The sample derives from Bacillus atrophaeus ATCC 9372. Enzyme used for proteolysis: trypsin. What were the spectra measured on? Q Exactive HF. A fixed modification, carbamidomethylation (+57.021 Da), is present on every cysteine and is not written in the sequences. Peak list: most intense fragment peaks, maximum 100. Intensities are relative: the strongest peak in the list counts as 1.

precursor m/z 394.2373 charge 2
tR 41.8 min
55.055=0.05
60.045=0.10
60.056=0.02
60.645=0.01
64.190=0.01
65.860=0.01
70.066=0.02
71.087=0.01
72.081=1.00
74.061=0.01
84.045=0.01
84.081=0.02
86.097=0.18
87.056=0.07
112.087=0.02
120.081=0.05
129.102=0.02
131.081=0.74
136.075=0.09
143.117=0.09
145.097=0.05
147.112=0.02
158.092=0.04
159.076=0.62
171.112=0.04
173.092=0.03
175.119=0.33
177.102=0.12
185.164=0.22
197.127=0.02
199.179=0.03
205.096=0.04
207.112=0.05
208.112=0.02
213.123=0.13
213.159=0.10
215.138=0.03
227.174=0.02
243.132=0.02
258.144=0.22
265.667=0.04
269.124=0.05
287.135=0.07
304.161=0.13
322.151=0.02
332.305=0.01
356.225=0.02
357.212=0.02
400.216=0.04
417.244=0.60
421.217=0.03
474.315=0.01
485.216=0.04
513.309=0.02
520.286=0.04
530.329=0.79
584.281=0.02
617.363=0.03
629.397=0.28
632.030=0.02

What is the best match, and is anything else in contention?
SAVLIER (0.99)

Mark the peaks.
y1	175.12
y2	304.16
y3	417.24
y4	530.33
y4^2	265.67
y5	629.40
b2	159.08
b3	258.14
y1-17	158.09
y2-17	287.14
y3-17	400.22
a1	60.05
a2	131.08
internal AV-28	143.12
internal AV	171.11
internal VL-28	185.16
internal LI-28	199.18
internal VL	213.16
internal IE-28	215.14
internal LI	227.17
internal IE	243.13
V immonium	72.08
E-18 immonium	84.05
L/I immonium	86.10
R-17 immonium	112.09